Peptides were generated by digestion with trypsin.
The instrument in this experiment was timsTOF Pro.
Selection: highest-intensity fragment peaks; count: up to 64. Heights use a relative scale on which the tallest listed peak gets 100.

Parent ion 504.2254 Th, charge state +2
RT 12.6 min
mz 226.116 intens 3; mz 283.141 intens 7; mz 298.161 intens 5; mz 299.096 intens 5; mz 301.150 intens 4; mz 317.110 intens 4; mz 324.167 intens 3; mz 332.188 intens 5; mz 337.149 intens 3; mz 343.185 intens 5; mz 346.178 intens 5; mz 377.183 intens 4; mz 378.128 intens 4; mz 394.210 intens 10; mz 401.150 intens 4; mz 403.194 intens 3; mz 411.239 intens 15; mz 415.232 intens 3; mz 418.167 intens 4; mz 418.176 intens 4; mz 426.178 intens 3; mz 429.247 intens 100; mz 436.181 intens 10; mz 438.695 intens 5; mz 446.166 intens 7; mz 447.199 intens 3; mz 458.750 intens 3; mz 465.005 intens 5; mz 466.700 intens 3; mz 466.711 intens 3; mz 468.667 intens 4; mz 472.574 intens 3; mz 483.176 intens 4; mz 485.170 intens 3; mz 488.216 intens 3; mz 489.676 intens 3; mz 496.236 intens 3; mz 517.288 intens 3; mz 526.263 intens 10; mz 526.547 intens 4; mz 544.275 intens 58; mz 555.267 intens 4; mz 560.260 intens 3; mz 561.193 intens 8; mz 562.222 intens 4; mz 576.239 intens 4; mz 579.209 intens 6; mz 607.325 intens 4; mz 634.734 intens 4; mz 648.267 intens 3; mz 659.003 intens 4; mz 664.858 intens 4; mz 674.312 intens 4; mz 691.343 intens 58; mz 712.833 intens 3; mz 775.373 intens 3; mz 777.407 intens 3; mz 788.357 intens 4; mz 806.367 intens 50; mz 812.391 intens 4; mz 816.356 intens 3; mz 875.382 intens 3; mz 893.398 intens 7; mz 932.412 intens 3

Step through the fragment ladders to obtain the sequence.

At charge 2+, a precursor m/z of 504.2254 gives a neutral mass of 1006.436 Da.

y ions in order from the C-terminus, measured from water plus a proton (19.018):
y 332.188: +313.170 = a stretch of undetermined residues
y 429.247: +97.059 = P
y 544.275: +115.028 = D
y 691.343: +147.068 = F
y 806.367: +115.024 = D
y 893.398: +87.031 = S
Gap from the last y ion to MH+: 114.05 = possibly N, or G + G

b series, N-terminal end first, starting from the mass of a proton (1.007):
b 317.110: +316.103 = a stretch of undetermined residues
b 579.209: +262.099 = a gap that may be D + F, or M + M (this step gives no order)

That gives <gap 114.05>SDFDP<gap 313.170>; these steps do not settle the rest.

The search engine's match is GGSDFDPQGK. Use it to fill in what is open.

114.05 Da is GG, whose residues add up to 114.043.
313.170 Da is QGK, whose residues add up to 313.175.
Peptide mass: 1006.436 Da (calculated).

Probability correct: 99%
Annotation:
332.188 y3
429.247 y4
544.275 y5
691.343 y6
346.178 y6 2+
806.367 y7
893.398 y8
447.199 y8 2+
317.110 b4
579.209 b6
411.239 y4-H2O
526.263 y5-H2O
674.312 y6-NH3
788.357 y7-H2O
875.382 y8-H2O
438.695 y8-NH3 2+
932.412 y9-H2O
466.711 y9-H2O 2+
299.096 b4-H2O
446.166 b5-H2O
561.193 b6-H2O
283.141 internal PQG
378.128 internal DFD
488.216 internal FDPQ